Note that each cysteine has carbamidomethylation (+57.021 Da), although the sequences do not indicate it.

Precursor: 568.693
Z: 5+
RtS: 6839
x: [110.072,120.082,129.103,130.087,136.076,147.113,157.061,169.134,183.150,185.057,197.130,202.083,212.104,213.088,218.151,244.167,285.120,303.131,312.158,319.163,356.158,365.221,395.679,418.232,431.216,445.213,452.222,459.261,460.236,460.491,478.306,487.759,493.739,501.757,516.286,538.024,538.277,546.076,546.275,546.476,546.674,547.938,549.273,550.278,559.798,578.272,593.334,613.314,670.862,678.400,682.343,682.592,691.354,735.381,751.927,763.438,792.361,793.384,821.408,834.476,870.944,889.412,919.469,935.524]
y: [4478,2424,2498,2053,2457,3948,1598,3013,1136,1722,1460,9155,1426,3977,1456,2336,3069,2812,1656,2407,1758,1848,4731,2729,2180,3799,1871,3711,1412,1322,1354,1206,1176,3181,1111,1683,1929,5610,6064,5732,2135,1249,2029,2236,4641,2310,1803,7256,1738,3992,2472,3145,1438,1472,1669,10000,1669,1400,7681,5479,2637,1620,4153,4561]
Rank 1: LPNQTHPDVPVGDESQARVLHMVGDK [probable, 90%]
Mods: none
Chemical formula: C121H195N37O40S
Calculated mass: 2838.4083 Da
Intensity explained: 42%
Bonds covered: 12 of 25
Taxon: Homo sapiens
Peak annotations: 821.41 y15 2+, 613.31 y17 3+, 546.28 y25 5+ isotope, 546.48 y25 5+ 2nd isotope, 546.08 y25 5+, 110.07 imm. H, 919.47 y17 2+, 147.11 y1, 501.76 b9 2+, 418.23 y4, 870.94 y16 2+, 129.10 y1-H2O, 319.16 y3, 578.27 int PNQTH, 550.28 b10 2+, 546.67 y25 5+ 3rd isotope, 130.09 y1-NH3, 549.27 y5, 452.22 b8 2+, 670.86 y12 2+, 312.16 int PDV, 735.38 y13 2+, 691.35 b6, 547.94 y15 3+, 183.15 a2

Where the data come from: The sample under study is from Homo sapiens. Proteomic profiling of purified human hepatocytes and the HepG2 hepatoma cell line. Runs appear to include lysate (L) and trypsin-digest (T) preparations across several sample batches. Conditions of this sample: method: Q Exactive, LC-MS/MS. Proteolysis was carried out with trypsin. Acquired with HCD fragmentation.